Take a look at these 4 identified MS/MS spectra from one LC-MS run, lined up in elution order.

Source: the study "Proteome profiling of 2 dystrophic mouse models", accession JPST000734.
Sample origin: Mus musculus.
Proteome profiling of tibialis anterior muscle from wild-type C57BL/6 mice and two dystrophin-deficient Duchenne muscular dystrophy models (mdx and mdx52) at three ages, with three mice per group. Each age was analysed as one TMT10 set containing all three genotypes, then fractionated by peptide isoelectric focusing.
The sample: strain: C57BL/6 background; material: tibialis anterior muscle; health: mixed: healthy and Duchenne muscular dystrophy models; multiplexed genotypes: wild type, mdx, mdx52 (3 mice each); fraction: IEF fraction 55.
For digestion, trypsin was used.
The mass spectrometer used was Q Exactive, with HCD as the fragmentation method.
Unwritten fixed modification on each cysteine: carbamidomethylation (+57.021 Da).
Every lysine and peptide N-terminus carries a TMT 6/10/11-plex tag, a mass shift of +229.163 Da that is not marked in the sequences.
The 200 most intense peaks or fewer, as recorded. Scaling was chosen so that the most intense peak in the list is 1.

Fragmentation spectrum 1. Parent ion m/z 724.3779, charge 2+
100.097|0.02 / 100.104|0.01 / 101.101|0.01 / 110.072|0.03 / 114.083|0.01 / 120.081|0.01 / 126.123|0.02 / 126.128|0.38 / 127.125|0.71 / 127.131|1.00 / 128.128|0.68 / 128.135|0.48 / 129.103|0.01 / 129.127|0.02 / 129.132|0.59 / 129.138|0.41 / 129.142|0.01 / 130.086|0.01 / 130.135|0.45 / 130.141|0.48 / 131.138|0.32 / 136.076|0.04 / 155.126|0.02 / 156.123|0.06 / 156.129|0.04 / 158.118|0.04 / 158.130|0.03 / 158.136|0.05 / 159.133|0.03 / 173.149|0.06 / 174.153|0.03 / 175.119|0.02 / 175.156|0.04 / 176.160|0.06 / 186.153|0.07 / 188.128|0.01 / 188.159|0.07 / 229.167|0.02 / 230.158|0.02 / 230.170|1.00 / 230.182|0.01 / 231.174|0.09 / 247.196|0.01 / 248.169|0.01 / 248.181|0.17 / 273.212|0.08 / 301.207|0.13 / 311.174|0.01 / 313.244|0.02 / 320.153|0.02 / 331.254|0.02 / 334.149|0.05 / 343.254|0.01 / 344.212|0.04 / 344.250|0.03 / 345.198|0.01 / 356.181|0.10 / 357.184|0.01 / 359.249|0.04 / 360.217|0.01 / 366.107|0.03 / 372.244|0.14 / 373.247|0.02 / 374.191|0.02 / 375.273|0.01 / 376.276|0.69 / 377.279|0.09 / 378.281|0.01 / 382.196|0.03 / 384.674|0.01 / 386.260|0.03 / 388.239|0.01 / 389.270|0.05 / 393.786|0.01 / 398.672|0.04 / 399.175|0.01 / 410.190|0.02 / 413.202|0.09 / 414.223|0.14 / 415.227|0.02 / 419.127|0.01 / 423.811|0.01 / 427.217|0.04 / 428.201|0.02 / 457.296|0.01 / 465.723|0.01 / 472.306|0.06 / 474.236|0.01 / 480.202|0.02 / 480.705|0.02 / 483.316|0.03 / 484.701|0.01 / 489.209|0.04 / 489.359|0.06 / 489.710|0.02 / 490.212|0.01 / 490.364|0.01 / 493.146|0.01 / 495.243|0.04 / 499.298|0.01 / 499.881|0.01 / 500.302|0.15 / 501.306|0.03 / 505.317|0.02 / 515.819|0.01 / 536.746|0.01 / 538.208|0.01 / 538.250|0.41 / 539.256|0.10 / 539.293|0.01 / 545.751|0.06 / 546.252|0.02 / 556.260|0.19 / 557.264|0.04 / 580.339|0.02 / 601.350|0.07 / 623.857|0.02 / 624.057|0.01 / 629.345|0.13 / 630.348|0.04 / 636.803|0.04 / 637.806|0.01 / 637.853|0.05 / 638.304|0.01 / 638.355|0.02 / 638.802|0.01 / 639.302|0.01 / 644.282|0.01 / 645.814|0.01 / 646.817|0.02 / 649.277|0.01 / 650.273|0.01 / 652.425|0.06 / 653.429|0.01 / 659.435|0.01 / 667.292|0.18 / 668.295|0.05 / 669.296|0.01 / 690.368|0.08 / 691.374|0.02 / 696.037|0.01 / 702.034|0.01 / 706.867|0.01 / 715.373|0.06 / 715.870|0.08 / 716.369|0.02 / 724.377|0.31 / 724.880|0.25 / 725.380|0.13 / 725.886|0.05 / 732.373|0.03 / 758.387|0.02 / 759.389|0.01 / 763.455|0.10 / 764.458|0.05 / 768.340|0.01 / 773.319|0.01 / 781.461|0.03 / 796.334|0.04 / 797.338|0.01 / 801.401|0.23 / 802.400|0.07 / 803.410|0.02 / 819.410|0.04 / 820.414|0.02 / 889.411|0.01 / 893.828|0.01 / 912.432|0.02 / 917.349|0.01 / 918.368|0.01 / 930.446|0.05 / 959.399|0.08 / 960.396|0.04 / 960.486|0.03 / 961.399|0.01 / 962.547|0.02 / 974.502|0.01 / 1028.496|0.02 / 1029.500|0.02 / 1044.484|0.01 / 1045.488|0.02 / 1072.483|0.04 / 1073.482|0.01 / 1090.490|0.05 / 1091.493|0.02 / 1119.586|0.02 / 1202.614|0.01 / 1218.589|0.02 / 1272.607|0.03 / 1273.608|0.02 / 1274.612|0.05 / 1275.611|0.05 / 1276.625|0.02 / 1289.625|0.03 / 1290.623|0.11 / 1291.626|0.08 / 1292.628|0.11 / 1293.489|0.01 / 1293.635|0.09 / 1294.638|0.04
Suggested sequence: AAQEEYIK + a calcium ion in place of two protons (+37.947 Da) (site open) (high, 90%)
Measured neutral mass: 1446.741 Da
Matched peaks:
m/z 126.123: tag reporter
m/z 126.128: tag reporter
m/z 127.125: tag reporter
m/z 127.131: tag reporter
m/z 128.128: tag reporter
m/z 128.135: tag reporter
m/z 129.127: tag reporter
m/z 129.132: tag reporter
m/z 129.138: tag reporter
m/z 129.142: tag reporter
m/z 130.135: tag reporter
m/z 130.141: tag reporter
m/z 131.138: tag reporter
m/z 136.076: imm(Y)
m/z 230.170: intact tag
m/z 231.174: intact tag iso1
m/z 273.212: a1
m/z 301.207: b1
m/z 344.250: a2
m/z 359.249: y1-NH3
m/z 372.244: b2
m/z 373.247: b2 iso1
m/z 376.276: y1
m/z 377.279: y1 iso1
m/z 378.281: y1 iso2
m/z 465.723: y5-H2O 2+
m/z 472.306: a3
m/z 489.359: y2
m/z 490.364: y2 iso1
m/z 500.302: b3
m/z 501.306: b3 iso1
m/z 649.277: b4-H2O
m/z 652.425: y3
m/z 653.429: y3 iso1
m/z 667.292: b4
m/z 668.295: b4 iso1
m/z 669.296: b4 iso2
m/z 715.373: precursor-H2O 2+
m/z 715.870: precursor-NH3 2+
m/z 716.369: precursor-NH3 2+ iso1
m/z 724.377: precursor 2+
m/z 724.880: precursor 2+ iso1
m/z 725.380: precursor 2+ iso2
m/z 725.886: precursor 2+ iso3
m/z 763.455: y4-H2O
m/z 764.458: y4-H2O iso1
m/z 768.340: a5
m/z 781.461: y4
m/z 796.334: b5
m/z 797.338: b5 iso1
m/z 930.446: y5-H2O
m/z 959.399: b6
m/z 960.396: b6 iso1
m/z 961.399: b6 iso2
m/z 1044.484: a7
m/z 1072.483: b7
m/z 1073.482: b7 iso1

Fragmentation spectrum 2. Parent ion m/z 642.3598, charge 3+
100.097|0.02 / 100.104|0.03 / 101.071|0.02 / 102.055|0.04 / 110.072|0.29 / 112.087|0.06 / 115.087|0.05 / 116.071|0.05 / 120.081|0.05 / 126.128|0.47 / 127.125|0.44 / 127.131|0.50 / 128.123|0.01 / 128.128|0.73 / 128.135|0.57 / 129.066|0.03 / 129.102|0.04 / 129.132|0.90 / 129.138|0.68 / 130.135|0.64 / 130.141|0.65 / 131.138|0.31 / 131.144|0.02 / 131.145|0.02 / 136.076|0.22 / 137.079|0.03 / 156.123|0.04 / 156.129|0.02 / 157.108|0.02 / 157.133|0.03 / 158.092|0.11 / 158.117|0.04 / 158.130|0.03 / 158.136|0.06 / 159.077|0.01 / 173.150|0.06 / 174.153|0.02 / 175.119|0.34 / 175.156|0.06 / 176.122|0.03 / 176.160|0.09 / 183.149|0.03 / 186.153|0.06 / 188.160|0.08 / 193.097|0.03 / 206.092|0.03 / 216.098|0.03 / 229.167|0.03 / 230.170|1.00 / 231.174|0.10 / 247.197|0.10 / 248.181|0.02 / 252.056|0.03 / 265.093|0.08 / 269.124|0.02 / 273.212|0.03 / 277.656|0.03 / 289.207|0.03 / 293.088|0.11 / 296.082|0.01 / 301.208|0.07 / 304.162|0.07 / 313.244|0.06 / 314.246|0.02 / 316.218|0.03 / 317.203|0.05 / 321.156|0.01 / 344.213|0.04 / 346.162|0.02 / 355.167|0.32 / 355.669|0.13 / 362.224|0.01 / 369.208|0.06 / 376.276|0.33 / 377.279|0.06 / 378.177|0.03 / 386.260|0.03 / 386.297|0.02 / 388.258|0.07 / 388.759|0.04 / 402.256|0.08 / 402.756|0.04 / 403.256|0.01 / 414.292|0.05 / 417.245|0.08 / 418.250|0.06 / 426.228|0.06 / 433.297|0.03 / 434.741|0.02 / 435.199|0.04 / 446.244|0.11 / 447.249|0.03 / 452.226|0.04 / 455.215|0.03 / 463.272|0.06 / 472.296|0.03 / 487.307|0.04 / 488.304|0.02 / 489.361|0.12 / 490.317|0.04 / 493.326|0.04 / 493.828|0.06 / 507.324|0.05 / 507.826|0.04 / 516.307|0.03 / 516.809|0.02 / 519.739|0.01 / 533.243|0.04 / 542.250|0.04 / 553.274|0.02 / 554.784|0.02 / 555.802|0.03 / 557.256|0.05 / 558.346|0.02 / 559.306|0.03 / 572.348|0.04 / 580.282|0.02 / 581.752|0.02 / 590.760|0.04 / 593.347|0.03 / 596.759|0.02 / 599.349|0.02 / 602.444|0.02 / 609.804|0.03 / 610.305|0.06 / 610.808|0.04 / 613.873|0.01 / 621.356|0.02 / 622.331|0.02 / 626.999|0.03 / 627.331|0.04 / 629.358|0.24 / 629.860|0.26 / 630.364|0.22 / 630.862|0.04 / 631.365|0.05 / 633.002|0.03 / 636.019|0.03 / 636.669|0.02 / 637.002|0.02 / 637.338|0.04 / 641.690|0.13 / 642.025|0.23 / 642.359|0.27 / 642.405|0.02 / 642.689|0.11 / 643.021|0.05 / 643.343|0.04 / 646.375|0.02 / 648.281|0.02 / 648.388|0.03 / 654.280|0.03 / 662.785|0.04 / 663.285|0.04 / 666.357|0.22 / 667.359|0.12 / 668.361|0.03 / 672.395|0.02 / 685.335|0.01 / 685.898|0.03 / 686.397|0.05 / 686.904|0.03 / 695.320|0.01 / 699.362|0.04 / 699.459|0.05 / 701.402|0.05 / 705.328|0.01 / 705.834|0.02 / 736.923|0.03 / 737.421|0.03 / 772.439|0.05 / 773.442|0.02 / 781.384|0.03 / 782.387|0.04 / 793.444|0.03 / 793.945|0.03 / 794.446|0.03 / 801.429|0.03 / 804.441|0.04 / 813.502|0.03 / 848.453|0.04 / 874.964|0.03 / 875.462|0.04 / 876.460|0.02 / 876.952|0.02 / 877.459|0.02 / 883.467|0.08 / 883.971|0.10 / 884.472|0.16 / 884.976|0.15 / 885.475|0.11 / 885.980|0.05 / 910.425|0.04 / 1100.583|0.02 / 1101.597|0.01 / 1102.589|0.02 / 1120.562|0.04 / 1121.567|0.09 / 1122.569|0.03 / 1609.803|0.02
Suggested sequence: SEKPLEDLTGGYR selected as M+2 (very high, 99%)
Bonds covered: 10 of 12
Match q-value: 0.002
Taxon: Mus musculus
Measured neutral mass: 1924.058 Da (M+2 peak)
Matched peaks:
m/z 102.055: imm(E)
m/z 112.087: imm(R-NH3)
m/z 126.128: tag reporter
m/z 127.125: tag reporter
m/z 127.131: tag reporter
m/z 128.123: tag reporter
m/z 128.128: tag reporter
m/z 128.135: tag reporter
m/z 129.132: tag reporter
m/z 129.138: tag reporter
m/z 130.135: tag reporter
m/z 130.141: tag reporter
m/z 131.138: tag reporter
m/z 131.144: tag reporter
m/z 131.145: tag reporter
m/z 136.076: imm(Y)
m/z 137.079: imm(Y) iso1
m/z 157.108: y1-H2O
m/z 158.092: y1-NH3
m/z 175.119: y1
m/z 176.122: y1 iso1
m/z 216.098: internal TGG
m/z 230.170: intact tag
m/z 231.174: intact tag iso1
m/z 289.207: a1
m/z 317.203: b1
m/z 321.156: y2-NH3
m/z 378.177: y3-NH3
m/z 402.256: b3 2+
m/z 402.756: b3 2+ iso1
m/z 403.256: b3 2+ iso2
m/z 435.199: y4-NH3
m/z 446.244: b2
m/z 447.249: b2 iso1
m/z 452.226: y4
m/z 455.215: internal PLED
m/z 507.324: b5 2+
m/z 507.826: b5 2+ iso1
m/z 553.274: y5
m/z 629.358: b7 2+
m/z 629.860: b7 2+ iso1
m/z 630.364: b7 2+ iso2
m/z 630.862: b7 2+ iso3
m/z 636.019: precursor-NH3 3+
m/z 641.690: precursor 3+
m/z 642.025: precursor 3+ iso1
m/z 642.359: precursor 3+ iso2
m/z 642.689: precursor 3+ iso3
m/z 666.357: y6
m/z 667.359: y6 iso1
m/z 668.361: y6 iso2
m/z 685.898: b8 2+
m/z 686.397: b8 2+ iso1
m/z 686.904: b8 2+ iso2
m/z 781.384: y7
m/z 782.387: y7 iso1
m/z 793.444: b11 2+
m/z 793.945: b11 2+ iso1
m/z 794.446: b11 2+ iso2
m/z 910.425: y8
m/z 1120.562: y10
m/z 1121.567: y10 iso1
m/z 1122.569: y10 iso2

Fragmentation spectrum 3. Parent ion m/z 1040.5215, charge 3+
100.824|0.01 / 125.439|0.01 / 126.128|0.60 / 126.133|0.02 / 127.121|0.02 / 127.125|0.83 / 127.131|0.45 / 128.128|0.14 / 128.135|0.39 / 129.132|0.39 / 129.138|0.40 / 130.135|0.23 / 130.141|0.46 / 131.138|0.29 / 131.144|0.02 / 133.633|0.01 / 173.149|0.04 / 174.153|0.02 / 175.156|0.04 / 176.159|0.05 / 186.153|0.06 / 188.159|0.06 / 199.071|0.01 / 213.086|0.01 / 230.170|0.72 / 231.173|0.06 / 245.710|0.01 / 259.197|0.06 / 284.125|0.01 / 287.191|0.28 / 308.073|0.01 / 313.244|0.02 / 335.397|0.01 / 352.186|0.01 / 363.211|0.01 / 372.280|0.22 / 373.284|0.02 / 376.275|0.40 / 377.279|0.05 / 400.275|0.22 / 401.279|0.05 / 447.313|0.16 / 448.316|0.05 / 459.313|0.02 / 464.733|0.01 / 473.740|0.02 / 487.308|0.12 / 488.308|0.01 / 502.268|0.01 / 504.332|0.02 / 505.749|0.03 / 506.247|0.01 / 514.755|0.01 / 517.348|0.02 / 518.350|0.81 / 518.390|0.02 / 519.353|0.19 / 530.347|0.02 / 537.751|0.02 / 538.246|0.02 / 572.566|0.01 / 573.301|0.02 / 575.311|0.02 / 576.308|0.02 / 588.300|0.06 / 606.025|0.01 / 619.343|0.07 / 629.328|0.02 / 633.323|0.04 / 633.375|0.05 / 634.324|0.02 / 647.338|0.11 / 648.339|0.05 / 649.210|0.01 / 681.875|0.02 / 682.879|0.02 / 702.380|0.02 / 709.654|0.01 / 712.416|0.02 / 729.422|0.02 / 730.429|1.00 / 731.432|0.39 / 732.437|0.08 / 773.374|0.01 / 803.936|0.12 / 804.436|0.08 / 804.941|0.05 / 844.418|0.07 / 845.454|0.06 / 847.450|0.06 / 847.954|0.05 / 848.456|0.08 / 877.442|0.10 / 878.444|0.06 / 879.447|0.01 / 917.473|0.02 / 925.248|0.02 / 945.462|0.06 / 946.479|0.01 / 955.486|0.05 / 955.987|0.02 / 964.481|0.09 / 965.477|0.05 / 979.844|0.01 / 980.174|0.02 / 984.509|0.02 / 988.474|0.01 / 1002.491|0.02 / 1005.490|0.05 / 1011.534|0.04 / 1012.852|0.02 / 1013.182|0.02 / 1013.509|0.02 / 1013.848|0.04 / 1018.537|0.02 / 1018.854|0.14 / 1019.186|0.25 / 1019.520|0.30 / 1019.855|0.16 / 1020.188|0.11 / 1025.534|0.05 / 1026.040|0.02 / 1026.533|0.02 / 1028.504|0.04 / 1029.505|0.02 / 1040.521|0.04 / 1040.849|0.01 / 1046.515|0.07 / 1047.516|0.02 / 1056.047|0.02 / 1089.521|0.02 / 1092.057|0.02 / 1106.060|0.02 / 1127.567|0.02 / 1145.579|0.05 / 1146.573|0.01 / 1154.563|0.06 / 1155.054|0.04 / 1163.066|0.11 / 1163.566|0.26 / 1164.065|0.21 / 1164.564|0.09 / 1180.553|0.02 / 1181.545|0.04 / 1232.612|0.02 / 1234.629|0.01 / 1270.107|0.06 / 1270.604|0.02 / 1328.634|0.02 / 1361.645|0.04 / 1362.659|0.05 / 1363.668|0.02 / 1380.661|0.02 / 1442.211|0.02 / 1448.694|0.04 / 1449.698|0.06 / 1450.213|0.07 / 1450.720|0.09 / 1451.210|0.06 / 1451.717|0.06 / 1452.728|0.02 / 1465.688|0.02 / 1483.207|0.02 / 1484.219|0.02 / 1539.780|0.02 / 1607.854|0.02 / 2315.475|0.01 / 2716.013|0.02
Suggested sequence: GISCM(ox)NTTVSESPFKCDPDAAK selected as M+1 (very high, 98%)
Bonds covered: 15 of 21
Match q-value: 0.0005
Taxon: Mus musculus
Measured neutral mass: 3118.543 Da (M+1 peak)
Matched peaks:
m/z 126.128: tag reporter
m/z 126.133: tag reporter
m/z 127.121: tag reporter
m/z 127.125: tag reporter
m/z 127.131: tag reporter
m/z 128.128: tag reporter
m/z 128.135: tag reporter
m/z 129.132: tag reporter
m/z 129.138: tag reporter
m/z 130.135: tag reporter
m/z 130.141: tag reporter
m/z 131.138: tag reporter
m/z 131.144: tag reporter
m/z 213.086: internal DP
m/z 230.170: intact tag
m/z 231.173: intact tag iso1
m/z 259.197: a1
m/z 284.125: internal PDA
m/z 287.191: b1
m/z 308.073: internal CM(ox)
m/z 372.280: a2
m/z 373.284: a2 iso1
m/z 376.275: y1
m/z 377.279: y1 iso1
m/z 400.275: b2
m/z 401.279: b2 iso1
m/z 447.313: y2
m/z 448.316: y2 iso1
m/z 459.313: a3
m/z 487.308: b3
m/z 488.308: b3 iso1
m/z 518.350: y3
m/z 519.353: y3 iso1
m/z 619.343: a4
m/z 629.328: b4-H2O
m/z 633.323: internal KCD
m/z 633.375: y4
m/z 634.324: internal KCD iso1
m/z 647.338: b4
m/z 648.339: b4 iso1
m/z 681.875: y8 2+
m/z 712.416: y5-H2O
m/z 730.429: y5
m/z 731.432: y5 iso1
m/z 732.437: y5 iso2
m/z 803.936: y10 2+
m/z 804.436: y10 2+ iso1
m/z 804.941: y10 2+ iso2
m/z 844.418: b6-CH4SO
m/z 845.454: y6
m/z 847.450: y11 2+
m/z 847.954: y11 2+ iso1
m/z 848.456: y11 2+ iso2
m/z 877.442: internal PFKCD
m/z 878.444: internal PFKCD iso1
m/z 879.447: internal PFKCD iso2
m/z 945.462: b7-CH4SO
m/z 946.479: y13-H2O 2+
m/z 955.486: y13 2+
m/z 955.987: y13 2+ iso1
m/z 1005.490: y7
m/z 1018.854: precursor-CH4SO 3+
m/z 1019.186: precursor-CH4SO 3+ iso1
m/z 1019.520: precursor-CH4SO 3+ iso2
m/z 1019.855: precursor-CH4SO 3+ iso3
m/z 1046.515: b8-CH4SO
m/z 1047.516: b8-CH4SO iso1
m/z 1145.579: b9-CH4SO
m/z 1146.573: b9-CH4SO iso1
m/z 1232.612: b10-CH4SO
m/z 1448.694: b12-CH4SO
m/z 1449.698: b12-CH4SO iso1

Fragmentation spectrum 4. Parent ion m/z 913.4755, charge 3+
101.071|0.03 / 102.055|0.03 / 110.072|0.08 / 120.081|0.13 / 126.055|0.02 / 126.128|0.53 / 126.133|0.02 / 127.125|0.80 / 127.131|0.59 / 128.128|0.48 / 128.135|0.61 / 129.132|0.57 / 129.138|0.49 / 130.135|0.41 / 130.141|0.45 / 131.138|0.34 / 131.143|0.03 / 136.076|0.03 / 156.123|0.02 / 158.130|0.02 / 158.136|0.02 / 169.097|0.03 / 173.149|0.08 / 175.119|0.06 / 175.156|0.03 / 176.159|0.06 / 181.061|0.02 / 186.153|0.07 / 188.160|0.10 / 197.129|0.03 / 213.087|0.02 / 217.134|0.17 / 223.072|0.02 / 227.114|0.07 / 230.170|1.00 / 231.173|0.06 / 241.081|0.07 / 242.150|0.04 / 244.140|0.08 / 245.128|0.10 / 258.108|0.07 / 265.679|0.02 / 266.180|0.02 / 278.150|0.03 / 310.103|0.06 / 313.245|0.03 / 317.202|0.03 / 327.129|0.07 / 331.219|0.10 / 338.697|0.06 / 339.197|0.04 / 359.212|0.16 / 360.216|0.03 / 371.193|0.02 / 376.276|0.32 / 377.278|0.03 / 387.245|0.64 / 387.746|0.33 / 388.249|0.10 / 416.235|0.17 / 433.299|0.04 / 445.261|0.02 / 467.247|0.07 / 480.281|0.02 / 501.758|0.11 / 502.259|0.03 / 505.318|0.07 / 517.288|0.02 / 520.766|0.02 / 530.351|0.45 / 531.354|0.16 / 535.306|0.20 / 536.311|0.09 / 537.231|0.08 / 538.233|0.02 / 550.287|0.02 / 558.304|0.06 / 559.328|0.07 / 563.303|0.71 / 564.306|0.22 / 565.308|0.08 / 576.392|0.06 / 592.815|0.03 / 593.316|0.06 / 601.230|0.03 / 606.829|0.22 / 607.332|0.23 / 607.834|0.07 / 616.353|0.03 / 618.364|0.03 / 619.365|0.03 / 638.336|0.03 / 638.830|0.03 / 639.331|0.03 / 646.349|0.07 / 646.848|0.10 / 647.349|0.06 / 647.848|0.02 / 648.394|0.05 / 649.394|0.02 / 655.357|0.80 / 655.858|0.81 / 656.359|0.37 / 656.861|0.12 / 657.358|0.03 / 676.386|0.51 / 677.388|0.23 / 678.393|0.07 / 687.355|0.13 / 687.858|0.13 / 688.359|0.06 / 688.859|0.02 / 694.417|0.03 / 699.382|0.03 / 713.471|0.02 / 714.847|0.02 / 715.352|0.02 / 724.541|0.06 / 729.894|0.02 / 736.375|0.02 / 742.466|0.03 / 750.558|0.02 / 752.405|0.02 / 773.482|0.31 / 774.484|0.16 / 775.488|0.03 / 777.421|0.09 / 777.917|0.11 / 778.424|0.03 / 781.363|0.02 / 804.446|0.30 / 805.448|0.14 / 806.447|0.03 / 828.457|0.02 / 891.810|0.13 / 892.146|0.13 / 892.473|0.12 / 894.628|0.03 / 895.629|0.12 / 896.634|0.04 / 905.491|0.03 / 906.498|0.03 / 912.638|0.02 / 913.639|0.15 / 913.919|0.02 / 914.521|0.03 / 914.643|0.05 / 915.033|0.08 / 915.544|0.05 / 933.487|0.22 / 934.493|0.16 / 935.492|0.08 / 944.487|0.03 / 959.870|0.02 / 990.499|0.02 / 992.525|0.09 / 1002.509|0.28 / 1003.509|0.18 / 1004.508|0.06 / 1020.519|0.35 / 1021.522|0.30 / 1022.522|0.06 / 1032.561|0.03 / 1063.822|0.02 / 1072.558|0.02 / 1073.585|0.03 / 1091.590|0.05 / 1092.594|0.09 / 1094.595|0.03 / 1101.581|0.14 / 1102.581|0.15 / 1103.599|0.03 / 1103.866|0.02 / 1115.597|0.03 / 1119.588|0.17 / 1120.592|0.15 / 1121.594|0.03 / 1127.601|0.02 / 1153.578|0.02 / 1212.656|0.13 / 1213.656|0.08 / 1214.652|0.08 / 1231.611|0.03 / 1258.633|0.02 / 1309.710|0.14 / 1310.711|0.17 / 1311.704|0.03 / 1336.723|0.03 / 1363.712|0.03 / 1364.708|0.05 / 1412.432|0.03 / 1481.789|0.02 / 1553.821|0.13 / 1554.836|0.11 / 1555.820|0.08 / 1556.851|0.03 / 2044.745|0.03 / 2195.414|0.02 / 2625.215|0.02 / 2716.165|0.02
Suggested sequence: EGFLQESVPFPPM(ox)SGDSRPGK selected as M+2 (high, 95%)
Bonds covered: 15 of 20
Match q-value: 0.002
Taxon: Mus musculus
Measured neutral mass: 2737.405 Da (M+2 peak)
Matched peaks:
m/z 101.071: imm(Q)
m/z 102.055: imm(E)
m/z 120.081: imm(F)
m/z 126.128: tag reporter
m/z 126.133: tag reporter
m/z 127.125: tag reporter
m/z 127.131: tag reporter
m/z 128.128: tag reporter
m/z 128.135: tag reporter
m/z 129.132: tag reporter
m/z 129.138: tag reporter
m/z 130.135: tag reporter
m/z 130.141: tag reporter
m/z 131.138: tag reporter
m/z 131.143: tag reporter
m/z 197.129: internal VP
m/z 217.134: internal PF-CO
m/z 230.170: intact tag
m/z 231.173: intact tag iso1
m/z 242.150: internal LQ
m/z 244.140: internal SR
m/z 245.128: internal PF
m/z 258.108: internal QE
m/z 265.679: y3 2+
m/z 266.180: y3 2+ iso1
m/z 331.219: a1
m/z 359.212: b1
m/z 360.216: b1 iso1
m/z 371.193: internal LQE
m/z 376.276: y1
m/z 377.278: y1 iso1
m/z 387.245: y5 2+
m/z 387.746: y5 2+ iso1
m/z 388.249: y5 2+ iso2
m/z 416.235: b2
m/z 433.299: y2
m/z 530.351: y3
m/z 531.354: y3 iso1
m/z 535.306: a3
m/z 536.311: a3 iso1
m/z 563.303: b3
m/z 564.306: b3 iso1
m/z 565.308: b3 iso2
m/z 601.230: internal PPM(ox)SGD
m/z 606.829: y10-CH4SO 2+
m/z 607.332: y10-CH4SO 2+ iso1
m/z 607.834: y10-CH4SO 2+ iso2
m/z 638.830: y10 2+
m/z 639.331: y10 2+ iso1
m/z 648.394: a4
m/z 649.394: a4 iso1
m/z 655.357: y11-CH4SO 2+
m/z 655.858: y11-CH4SO 2+ iso1
m/z 656.359: y11-CH4SO 2+ iso2
m/z 656.861: y11-CH4SO 2+ iso3
m/z 676.386: b4
m/z 677.388: b4 iso1
m/z 678.393: b4 iso2
m/z 687.355: y11 2+
m/z 687.858: y11 2+ iso1
m/z 688.359: y11 2+ iso2
m/z 688.859: y11 2+ iso3
m/z 773.482: y5
m/z 774.484: y5 iso1
m/z 775.488: y5 iso2
m/z 804.446: b5
m/z 805.448: b5 iso1
m/z 806.447: b5 iso2
m/z 905.491: a6
m/z 906.498: a6 iso1
m/z 933.487: b6
m/z 934.493: b6 iso1
m/z 935.492: b6 iso2
m/z 992.525: a7
m/z 1002.509: b7-H2O
m/z 1003.509: b7-H2O iso1
m/z 1004.508: b7-H2O iso2
m/z 1020.519: b7
m/z 1021.522: b7 iso1
m/z 1022.522: b7 iso2
m/z 1032.561: y8
m/z 1091.590: a8
m/z 1092.594: a8 iso1
m/z 1101.581: b8-H2O
m/z 1102.581: b8-H2O iso1
m/z 1115.597: y9-CH4SO
m/z 1119.588: b8
m/z 1120.592: b8 iso1
m/z 1121.594: b8 iso2
m/z 1212.656: y10-CH4SO
m/z 1213.656: y10-CH4SO iso1
m/z 1214.652: y10-CH4SO iso2
m/z 1258.633: y10-H2O
m/z 1309.710: y11-CH4SO
m/z 1310.711: y11-CH4SO iso1
m/z 1311.704: y11-CH4SO iso2
m/z 1363.712: b10
m/z 1364.708: b10 iso1
m/z 1553.821: y13-CH4SO
m/z 1554.836: y13-CH4SO iso1